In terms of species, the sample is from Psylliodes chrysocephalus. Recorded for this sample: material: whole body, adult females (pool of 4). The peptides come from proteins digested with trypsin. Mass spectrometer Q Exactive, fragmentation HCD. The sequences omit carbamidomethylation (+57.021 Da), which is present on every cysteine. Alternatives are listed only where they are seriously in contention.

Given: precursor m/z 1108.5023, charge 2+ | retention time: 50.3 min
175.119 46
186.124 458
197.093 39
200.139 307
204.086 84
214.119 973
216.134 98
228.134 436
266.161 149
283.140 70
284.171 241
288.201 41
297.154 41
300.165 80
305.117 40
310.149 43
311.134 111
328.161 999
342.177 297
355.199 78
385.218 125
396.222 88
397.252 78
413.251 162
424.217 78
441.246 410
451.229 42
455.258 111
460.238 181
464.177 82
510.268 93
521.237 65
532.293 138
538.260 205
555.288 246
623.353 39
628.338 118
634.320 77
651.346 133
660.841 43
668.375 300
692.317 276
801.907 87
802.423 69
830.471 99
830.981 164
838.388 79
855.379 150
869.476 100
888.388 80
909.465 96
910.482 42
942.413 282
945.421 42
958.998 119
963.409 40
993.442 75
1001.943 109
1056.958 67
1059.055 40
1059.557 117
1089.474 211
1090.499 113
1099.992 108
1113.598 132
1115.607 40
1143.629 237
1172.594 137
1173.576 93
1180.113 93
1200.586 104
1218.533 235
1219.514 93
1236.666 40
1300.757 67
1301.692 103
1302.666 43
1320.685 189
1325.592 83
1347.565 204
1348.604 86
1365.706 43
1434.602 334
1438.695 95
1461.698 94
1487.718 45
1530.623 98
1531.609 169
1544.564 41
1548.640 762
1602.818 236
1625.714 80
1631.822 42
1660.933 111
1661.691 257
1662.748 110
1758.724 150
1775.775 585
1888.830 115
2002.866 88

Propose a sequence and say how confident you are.
NVNININSEEFSYCFTHK, probable

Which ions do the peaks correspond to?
[(284.171, "y2"), (385.218, "y3"), (532.293, "y4"), (692.317, "y5"), (855.379, "y6"), (942.413, "y7"), (1089.474, "y8"), (1218.533, "y9"), (1347.565, "y10"), (1434.602, "y11"), (1548.640, "y12"), (1775.775, "y14"), (888.388, "y14^2+"), (1888.830, "y15"), (1001.943, "y16^2+"), (214.119, "b2"), (328.161, "b3"), (441.246, "b4"), (555.288, "b5"), (668.375, "b6"), (266.161, "y2-H2O"), (1530.623, "y12-H2O"), (1531.609, "y12-NH3"), (1758.724, "y14-NH3"), (993.442, "y16-NH3^2+"), (197.093, "b2-NH3"), (310.149, "b3-H2O"), (311.134, "b3-NH3"), (424.217, "b4-NH3"), (538.260, "b5-NH3"), (651.346, "b6-NH3"), (186.124, "a2"), (300.165, "a3"), (413.251, "a4"), (1099.992, "parent-NH3^2+"), (200.139, "int NI-CO"), (228.134, "int NI"), (342.177, "int NIN"), (455.258, "int NINI")]

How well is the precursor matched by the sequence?
Taking 1108.5075 as the calculated m/z, the error equals -4.7 ppm.

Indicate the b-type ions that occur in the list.
b2, b3, b4, b5 and b6.

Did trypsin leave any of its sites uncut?
No, none.